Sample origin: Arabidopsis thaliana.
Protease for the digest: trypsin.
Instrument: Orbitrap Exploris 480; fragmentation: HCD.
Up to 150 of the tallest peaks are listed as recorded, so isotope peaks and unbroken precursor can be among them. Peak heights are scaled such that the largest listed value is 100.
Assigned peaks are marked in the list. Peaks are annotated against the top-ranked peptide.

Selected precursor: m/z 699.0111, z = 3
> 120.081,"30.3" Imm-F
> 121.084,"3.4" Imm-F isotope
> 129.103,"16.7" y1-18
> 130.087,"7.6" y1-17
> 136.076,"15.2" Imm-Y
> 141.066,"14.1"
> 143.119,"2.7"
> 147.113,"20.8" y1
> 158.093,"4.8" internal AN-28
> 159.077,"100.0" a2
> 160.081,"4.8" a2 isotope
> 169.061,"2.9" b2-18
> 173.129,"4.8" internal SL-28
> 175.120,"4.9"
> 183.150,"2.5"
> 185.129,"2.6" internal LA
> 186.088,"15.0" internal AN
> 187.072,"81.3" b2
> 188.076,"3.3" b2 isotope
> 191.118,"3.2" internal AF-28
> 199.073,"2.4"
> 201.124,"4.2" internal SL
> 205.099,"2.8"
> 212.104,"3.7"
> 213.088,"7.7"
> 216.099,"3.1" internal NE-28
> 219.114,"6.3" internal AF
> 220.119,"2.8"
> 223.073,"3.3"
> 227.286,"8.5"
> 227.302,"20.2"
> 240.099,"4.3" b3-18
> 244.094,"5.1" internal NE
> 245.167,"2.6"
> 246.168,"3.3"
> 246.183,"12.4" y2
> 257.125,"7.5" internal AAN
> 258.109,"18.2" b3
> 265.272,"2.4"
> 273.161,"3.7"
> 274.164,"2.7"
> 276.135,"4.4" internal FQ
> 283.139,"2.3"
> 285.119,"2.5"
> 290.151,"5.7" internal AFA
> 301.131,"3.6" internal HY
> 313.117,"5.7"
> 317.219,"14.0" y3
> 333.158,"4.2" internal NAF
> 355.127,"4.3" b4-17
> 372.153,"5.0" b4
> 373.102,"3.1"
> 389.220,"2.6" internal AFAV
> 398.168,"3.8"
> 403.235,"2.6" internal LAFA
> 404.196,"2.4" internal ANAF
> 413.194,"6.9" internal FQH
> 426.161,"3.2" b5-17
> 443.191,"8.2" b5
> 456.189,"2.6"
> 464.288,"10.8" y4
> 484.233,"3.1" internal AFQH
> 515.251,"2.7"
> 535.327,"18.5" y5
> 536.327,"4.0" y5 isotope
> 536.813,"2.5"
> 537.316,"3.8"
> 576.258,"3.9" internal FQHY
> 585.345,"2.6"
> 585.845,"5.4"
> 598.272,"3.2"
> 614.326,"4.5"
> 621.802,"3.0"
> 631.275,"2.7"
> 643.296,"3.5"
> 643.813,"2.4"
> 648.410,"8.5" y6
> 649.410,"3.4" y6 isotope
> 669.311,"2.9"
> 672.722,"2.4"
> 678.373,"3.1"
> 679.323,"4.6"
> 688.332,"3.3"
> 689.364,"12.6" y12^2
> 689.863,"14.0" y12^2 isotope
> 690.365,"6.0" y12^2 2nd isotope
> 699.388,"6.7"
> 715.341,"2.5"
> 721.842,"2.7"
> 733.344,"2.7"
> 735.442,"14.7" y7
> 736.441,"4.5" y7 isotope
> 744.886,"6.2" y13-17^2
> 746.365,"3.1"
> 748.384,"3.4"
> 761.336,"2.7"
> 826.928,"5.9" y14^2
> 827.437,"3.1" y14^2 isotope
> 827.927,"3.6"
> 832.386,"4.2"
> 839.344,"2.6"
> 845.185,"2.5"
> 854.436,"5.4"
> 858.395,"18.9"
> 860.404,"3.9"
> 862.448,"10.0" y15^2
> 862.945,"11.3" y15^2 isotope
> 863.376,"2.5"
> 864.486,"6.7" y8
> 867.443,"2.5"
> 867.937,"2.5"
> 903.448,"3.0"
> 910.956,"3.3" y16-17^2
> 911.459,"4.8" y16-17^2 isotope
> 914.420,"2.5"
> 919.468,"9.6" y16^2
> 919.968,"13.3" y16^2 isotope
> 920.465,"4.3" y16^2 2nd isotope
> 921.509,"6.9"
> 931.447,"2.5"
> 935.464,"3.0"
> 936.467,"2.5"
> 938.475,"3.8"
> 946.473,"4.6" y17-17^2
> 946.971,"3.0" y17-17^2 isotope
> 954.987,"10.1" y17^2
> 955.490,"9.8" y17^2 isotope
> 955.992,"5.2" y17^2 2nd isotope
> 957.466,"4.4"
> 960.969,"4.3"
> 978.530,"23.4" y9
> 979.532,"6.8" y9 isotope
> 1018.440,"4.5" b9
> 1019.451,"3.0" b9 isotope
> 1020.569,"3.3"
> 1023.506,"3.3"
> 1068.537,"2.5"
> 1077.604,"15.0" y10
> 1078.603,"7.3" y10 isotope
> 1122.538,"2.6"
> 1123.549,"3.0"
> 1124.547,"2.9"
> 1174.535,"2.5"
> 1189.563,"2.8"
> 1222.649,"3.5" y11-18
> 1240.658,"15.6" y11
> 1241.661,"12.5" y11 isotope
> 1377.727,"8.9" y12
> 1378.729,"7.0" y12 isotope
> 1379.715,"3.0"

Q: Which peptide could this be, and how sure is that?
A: DAANAFQHYVNESLAFAVK (prob. 99%)

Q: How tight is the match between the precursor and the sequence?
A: Referenced to the computed m/z of 699.0130, the error is -2.7 ppm.

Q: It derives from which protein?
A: NPL4-like protein 2 (At2g47970, O82264), residues 137 to 155; it is shared, with other genes numbering 1.

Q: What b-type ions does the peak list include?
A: b2, b3, b4, b5 and b9.